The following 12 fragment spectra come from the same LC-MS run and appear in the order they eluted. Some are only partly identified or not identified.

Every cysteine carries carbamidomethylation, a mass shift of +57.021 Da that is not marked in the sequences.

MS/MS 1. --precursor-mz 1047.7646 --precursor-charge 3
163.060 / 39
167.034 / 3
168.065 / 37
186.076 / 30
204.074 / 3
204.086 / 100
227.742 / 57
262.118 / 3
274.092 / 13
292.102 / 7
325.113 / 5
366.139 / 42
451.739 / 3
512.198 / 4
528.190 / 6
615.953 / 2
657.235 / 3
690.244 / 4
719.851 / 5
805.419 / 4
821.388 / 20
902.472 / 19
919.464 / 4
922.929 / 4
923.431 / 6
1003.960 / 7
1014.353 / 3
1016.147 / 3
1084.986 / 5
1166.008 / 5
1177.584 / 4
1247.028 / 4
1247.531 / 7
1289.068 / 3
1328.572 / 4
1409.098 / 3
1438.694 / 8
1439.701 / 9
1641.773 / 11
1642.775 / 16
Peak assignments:
| m/z | ion |
|---|---|
| 168.065 | HexNAc-2H2O |
| 186.076 | HexNAc-H2O |
| 204.086 | HexNAc |
| 262.118 | b2 |
| 366.139 | HexHexNAc |
| 451.739 | y8++ |
| 528.190 | Hex2HexNAc |
| 719.851 | Y0++ |
| 805.419 | y7 |
| 821.388 | Y1++ |
| 902.472 | y8 |
| 922.929 | Y2++ |
| 923.431 | Y2++ M+1 |
| 1003.960 | Y3++ |
| 1084.986 | Y4++ |
| 1166.008 | Y5++ |
| 1177.584 | y11 |
| 1438.694 | Y0 |
| 1439.701 | Y0 M+1 |
| 1641.773 | Y1 |
| 1642.775 | Y1 M+1 |
Putative peptide: NFTSSPPGQTQFK carrying about 1703 Da of N-glycan of unsettled composition, 90%
Observed mass: 3140.272 Da

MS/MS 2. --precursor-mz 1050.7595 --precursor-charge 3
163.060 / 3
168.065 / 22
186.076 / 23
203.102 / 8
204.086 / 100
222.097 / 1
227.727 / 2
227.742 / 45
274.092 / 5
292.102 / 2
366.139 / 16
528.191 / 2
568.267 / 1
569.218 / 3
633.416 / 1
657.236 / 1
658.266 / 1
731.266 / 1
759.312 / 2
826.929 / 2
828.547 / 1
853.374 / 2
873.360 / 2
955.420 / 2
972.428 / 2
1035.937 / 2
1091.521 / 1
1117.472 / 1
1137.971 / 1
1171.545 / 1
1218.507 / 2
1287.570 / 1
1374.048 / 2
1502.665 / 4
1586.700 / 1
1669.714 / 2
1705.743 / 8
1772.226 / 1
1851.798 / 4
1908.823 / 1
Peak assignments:
| m/z | ion |
|---|---|
| 168.065 | HexNAc-2H2O |
| 186.076 | HexNAc-H2O |
| 203.102 | internal-TT |
| 204.086 | HexNAc |
| 366.139 | HexHexNAc |
| 528.191 | Hex2HexNAc |
| 658.266 | y5 |
| 759.312 | y6 |
| 853.374 | Y1++ |
| 873.360 | y7 |
| 972.428 | y8 |
| 1035.937 | Y3++ |
| 1287.570 | y11 |
| 1502.665 | Y0 |
| 1705.743 | Y1 |
| 1851.798 | Y1+Fuc |
| 1908.823 | Y2 |
Putative peptide: NTTDVVNTMCGYK plus an N-glycan near 1648 Da; its composition is open, 90%
Observed mass: 3149.257 Da

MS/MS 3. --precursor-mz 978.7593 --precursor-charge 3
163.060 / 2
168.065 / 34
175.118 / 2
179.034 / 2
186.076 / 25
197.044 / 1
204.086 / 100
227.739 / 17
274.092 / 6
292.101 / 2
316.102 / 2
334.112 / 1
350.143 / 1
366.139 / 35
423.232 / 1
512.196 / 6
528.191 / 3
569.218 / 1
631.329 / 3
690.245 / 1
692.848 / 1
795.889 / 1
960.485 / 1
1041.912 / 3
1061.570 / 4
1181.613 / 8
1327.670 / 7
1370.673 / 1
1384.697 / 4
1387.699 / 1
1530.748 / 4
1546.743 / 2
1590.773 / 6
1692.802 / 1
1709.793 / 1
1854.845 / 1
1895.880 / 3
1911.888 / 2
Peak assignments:
| m/z | ion |
|---|---|
| 168.065 | HexNAc-2H2O |
| 175.118 | y1 |
| 186.076 | HexNAc-H2O |
| 204.086 | HexNAc |
| 366.139 | HexHexNAc |
| 423.232 | y3 |
| 512.196 | HexHexNAcFuc |
| 528.191 | Hex2HexNAc |
| 692.848 | Y2++ |
| 1181.613 | Y1 |
| 1327.670 | Y1+Fuc |
| 1384.697 | Y2 |
| 1530.748 | Y2+Fuc |
| 1546.743 | Y3 |
Putative peptide: NNITIFTR carrying about 1956 Da of N-glycan of unsettled composition, 90%
Observed mass: 2933.256 Da

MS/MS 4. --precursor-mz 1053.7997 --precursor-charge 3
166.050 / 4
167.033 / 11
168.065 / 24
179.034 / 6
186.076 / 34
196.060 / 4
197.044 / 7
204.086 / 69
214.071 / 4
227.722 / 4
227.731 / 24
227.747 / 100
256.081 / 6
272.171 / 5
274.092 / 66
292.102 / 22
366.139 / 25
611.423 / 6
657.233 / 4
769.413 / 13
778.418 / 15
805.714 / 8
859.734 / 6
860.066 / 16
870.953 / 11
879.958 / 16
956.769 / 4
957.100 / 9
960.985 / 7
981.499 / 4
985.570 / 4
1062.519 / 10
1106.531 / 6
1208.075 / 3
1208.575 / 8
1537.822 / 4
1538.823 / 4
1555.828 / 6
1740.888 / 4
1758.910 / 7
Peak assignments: nothing assigned
Putative peptide: none found
Observed mass: 3158.377 Da

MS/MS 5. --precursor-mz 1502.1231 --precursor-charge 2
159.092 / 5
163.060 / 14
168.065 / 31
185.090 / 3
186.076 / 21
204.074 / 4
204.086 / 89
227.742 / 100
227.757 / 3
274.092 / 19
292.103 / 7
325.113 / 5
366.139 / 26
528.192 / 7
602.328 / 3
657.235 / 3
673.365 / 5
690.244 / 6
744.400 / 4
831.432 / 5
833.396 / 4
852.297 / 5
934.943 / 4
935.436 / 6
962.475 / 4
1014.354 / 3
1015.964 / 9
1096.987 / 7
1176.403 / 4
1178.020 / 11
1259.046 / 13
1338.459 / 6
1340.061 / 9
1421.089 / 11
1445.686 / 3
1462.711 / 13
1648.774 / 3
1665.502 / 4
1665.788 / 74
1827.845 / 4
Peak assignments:
| m/z | ion |
|---|---|
| 159.092 | immonium W |
| 168.065 | HexNAc-2H2O |
| 186.076 | HexNAc-H2O |
| 204.086 | HexNAc |
| 366.139 | HexHexNAc |
| 528.192 | Hex2HexNAc |
| 602.328 | y5 |
| 673.365 | y6 |
| 744.400 | y7 |
| 831.432 | y8 |
| 833.396 | Y1++ |
| 934.943 | Y2++ |
| 935.436 | Y2++ M+1 |
| 962.475 | y9 |
| 1015.964 | Y3++ |
| 1096.987 | Y4++ |
| 1178.020 | Y5++ |
| 1462.711 | Y0 |
| 1665.788 | Y1 |
Putative peptide: SLWNMSAANNNIK with an N-glycan of about 1541 Da, composition not settled, 90%
Observed mass: 3002.232 Da

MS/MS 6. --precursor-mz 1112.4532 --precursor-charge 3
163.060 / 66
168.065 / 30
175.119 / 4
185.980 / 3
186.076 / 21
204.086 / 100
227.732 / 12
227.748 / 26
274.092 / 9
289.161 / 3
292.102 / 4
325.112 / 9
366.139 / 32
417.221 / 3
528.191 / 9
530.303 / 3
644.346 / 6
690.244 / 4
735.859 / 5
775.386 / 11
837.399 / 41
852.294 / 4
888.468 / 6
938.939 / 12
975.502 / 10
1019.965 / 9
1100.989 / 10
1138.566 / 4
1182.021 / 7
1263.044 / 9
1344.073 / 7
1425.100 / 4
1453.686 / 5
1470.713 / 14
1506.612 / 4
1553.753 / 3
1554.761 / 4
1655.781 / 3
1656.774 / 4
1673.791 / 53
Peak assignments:
| m/z | ion |
|---|---|
| 168.065 | HexNAc-2H2O |
| 175.119 | y1 |
| 186.076 | HexNAc-H2O |
| 204.086 | HexNAc |
| 289.161 | y2 |
| 366.139 | HexHexNAc |
| 417.221 | y3 |
| 528.191 | Hex2HexNAc |
| 530.303 | y4 |
| 644.346 | y5 |
| 735.859 | Y0++ |
| 775.386 | y6 |
| 837.399 | Y1++ |
| 888.468 | y7 |
| 938.939 | Y2++ |
| 975.502 | y8 |
| 1019.965 | Y3++ |
| 1100.989 | Y4++ |
| 1138.566 | y9 |
| 1182.021 | Y5++ |
| 1470.713 | Y0 |
| 1673.791 | Y1 |
Putative peptide: FANYSIMNLQNR with an N-glycan of about 1865 Da, composition not settled, 90%
Observed mass: 3334.338 Da

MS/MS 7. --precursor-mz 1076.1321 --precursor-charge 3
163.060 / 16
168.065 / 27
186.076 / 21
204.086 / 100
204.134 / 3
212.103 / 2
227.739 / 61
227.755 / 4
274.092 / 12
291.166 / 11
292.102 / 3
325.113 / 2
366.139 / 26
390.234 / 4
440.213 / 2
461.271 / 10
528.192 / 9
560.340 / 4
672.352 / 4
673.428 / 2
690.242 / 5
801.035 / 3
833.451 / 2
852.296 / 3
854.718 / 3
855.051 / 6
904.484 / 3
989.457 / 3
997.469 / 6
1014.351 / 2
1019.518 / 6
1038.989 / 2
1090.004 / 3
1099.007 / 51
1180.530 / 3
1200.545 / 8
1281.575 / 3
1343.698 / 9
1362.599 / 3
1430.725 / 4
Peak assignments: nothing assigned
Putative peptide: no confident match
Observed mass: 3225.374 Da

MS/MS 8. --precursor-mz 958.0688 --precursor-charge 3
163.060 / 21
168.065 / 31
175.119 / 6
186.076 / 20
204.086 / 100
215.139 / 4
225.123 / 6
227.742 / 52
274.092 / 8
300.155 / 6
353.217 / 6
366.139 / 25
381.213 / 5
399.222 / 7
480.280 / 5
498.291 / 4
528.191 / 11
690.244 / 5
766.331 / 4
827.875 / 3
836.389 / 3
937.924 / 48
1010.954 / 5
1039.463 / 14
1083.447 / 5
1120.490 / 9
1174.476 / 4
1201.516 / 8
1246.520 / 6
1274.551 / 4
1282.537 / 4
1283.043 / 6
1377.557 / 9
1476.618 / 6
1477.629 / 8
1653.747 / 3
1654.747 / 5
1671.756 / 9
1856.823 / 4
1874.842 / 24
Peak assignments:
| m/z | ion |
|---|---|
| 168.065 | HexNAc-2H2O |
| 175.119 | y1 |
| 186.076 | HexNAc-H2O |
| 204.086 | HexNAc |
| 215.139 | a2 |
| 225.123 | b2-H2O |
| 300.155 | b3 |
| 366.139 | HexHexNAc |
| 381.213 | b4-H2O |
| 399.222 | b4 |
| 480.280 | b5-H2O |
| 498.291 | b5 |
| 528.191 | Hex2HexNAc |
| 766.331 | y6 |
| 836.389 | Y0++ |
| 937.924 | Y1++ |
| 1010.954 | Y1+Fuc++ |
| 1039.463 | Y2++ |
| 1120.490 | Y3++ |
| 1174.476 | y9 |
| 1201.516 | Y4++ |
| 1282.537 | Y5++ |
| 1283.043 | Y5++ M+1 |
| 1671.756 | Y0 |
| 1874.842 | Y1 |
Putative peptide: ELGVVMYNCSCLAR carrying about 1200 Da of N-glycan of unsettled composition, 90%
Observed mass: 2871.185 Da

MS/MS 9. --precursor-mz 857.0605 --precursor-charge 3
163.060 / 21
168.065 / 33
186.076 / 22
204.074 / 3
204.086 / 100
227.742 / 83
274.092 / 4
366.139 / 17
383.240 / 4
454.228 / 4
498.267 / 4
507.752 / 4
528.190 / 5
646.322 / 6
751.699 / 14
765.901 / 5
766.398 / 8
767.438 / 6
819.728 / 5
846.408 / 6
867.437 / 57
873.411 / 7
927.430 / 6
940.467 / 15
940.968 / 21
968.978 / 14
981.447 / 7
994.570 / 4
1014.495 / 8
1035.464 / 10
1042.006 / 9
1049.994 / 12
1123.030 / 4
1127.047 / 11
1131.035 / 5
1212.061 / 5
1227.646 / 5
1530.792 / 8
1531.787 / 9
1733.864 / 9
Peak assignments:
| m/z | ion |
|---|---|
| 168.065 | HexNAc-2H2O |
| 186.076 | HexNAc-H2O |
| 204.086 | HexNAc |
| 366.139 | HexHexNAc |
| 383.240 | y3 |
| 498.267 | y4 |
| 528.190 | Hex2HexNAc |
| 646.322 | Y2+++ |
| 765.901 | Y0++ |
| 766.398 | Y0++ M+1 |
| 767.438 | y7 |
| 867.437 | Y1++ |
| 940.467 | Y1+Fuc++ |
| 940.968 | Y1+Fuc++ M+1 |
| 968.978 | Y2++ |
| 994.570 | y9 |
| 1042.006 | Y2+Fuc++ |
| 1049.994 | Y3++ |
| 1131.035 | Y4++ |
| 1212.061 | Y5++ |
| 1530.792 | Y0 |
| 1531.787 | Y0 M+1 |
| 1733.864 | Y1 |
Putative peptide: TN(HexNAc2Hex3Fuc1)SSFVQGLVDHVK, 90%
Matched intensity: 65%
Cleavages seen: 4 of 13
Observed mass: 2568.160 Da
Order taken from the database: T1-F5, V6-Q7, G8-V10, H12-K14

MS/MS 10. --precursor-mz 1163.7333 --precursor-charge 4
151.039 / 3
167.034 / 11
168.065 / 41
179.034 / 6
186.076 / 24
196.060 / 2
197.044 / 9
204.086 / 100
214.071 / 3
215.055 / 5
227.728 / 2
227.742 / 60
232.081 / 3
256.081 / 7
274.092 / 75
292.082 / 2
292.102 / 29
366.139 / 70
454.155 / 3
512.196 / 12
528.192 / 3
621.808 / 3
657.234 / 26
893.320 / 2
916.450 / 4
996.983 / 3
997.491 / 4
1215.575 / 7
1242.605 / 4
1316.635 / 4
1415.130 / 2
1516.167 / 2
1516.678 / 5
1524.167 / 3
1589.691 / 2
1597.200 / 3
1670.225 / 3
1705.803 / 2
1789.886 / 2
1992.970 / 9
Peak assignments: nothing assigned
Putative peptide: no confident match
Observed mass: 4650.904 Da

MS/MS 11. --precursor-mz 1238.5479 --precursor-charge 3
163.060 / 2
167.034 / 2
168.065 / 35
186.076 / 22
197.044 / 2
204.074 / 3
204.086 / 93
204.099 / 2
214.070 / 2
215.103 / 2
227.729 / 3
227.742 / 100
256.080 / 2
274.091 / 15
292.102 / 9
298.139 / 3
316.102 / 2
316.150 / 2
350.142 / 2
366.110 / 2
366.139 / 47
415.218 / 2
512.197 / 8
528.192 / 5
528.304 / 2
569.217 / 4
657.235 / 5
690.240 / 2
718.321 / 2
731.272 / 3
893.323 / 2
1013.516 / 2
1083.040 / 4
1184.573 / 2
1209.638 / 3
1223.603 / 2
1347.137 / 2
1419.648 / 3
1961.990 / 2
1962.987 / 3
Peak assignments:
| m/z | ion |
|---|---|
| 168.065 | HexNAc-2H2O |
| 186.076 | HexNAc-H2O |
| 204.086 | HexNAc |
| 215.103 | b2 |
| 274.091 | NeuAc-H2O |
| 292.102 | NeuAc |
| 298.139 | b3-H2O |
| 316.150 | b3 |
| 366.139 | HexHexNAc |
| 415.218 | b4 |
| 528.192 | Hex2HexNAc |
| 528.304 | b5 |
| 657.235 | HexHexNAcNeuAc |
| 718.321 | y6-NH3 |
| 1013.516 | b10 |
| 1083.040 | Y1++ |
| 1184.573 | Y2++ |
| 1209.638 | b12-H2O |
| 1961.990 | Y0 |
| 1962.987 | Y0 M+1 |
Putative peptide: DVTVIEGEVATISCQVNK plus an N-glycan near 1752 Da; its composition is open, 90%
Observed mass: 3712.622 Da

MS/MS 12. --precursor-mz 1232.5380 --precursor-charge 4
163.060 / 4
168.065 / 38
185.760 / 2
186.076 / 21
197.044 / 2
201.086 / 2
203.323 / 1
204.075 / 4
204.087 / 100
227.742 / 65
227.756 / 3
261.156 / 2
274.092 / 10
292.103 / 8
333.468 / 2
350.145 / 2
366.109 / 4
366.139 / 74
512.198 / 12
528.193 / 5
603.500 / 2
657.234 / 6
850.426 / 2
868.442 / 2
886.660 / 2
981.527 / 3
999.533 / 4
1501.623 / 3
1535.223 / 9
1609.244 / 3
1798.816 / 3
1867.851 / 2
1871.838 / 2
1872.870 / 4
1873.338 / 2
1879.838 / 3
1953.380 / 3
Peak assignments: nothing assigned
Putative peptide: no peptide assigned
Observed mass: 4926.123 Da

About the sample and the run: The protease used was trypsin. Note that fragmentation was by HCD.